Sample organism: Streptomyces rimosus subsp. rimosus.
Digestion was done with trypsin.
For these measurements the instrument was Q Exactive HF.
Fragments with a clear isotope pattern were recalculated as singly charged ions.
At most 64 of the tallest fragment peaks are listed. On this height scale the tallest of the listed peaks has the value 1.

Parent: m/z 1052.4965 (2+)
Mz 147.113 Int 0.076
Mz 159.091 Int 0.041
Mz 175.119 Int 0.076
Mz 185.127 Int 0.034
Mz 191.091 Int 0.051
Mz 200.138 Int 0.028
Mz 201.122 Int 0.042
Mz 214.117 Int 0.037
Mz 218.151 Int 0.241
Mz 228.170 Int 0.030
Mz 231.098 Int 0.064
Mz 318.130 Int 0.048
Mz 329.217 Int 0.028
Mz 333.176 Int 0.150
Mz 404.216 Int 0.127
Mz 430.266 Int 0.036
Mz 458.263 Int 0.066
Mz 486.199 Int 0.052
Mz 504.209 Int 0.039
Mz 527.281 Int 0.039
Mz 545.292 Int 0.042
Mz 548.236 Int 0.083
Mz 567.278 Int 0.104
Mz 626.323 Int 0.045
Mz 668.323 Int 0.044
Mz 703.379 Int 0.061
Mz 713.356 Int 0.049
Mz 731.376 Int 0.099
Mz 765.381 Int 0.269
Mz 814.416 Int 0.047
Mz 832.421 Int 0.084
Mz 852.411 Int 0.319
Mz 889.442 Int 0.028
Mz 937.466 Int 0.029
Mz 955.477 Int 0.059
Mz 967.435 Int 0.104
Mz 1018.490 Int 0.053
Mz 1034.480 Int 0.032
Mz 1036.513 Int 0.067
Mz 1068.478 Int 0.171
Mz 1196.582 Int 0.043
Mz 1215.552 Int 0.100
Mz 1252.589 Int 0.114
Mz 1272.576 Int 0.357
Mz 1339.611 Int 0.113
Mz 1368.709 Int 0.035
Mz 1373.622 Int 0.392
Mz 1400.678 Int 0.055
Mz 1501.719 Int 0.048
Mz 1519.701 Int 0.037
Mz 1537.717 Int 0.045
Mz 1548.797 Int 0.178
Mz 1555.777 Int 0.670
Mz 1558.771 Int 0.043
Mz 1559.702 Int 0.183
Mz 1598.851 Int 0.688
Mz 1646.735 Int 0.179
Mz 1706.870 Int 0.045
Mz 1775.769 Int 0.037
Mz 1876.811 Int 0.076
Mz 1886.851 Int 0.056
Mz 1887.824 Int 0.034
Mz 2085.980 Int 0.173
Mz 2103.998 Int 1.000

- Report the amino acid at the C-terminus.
  K, lysine.

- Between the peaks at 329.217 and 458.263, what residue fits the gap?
  The separation is 129.046, consistent with glutamate (E) at residue mass 129.043.

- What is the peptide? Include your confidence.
  KVTESWTGFTDSPTYADAK (99%)

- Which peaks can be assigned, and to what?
  147.11,y1
159.09,imm. W
200.14,y2-H2O
201.12,y2-NH3
218.15,y2
228.17,b2
231.10,internal-TE
318.13,internal-TES
329.22,b3
333.18,y3
404.22,y4
430.27,a4
458.26,b4
504.21,internal-TESW
527.28,b5-H2O
545.29,b5
548.24,internal-PTYAD
567.28,y5
668.32,y6
703.38,a6
713.36,b6-H2O
731.38,b6
765.38,y7
814.42,b7-H2O
832.42,b7
852.41,y8
889.44,b8
967.44,y9
1018.49,b9-H2O
1036.51,b9
1068.48,y10
1215.55,y11
1252.59,b11
1272.58,y12
1339.61,b12
1373.62,y13
1519.70,b14-H2O
1537.72,b14
1559.70,y14
1646.74,y15
1775.77,y16
1876.81,y17
1886.85,b17
2104.00,prec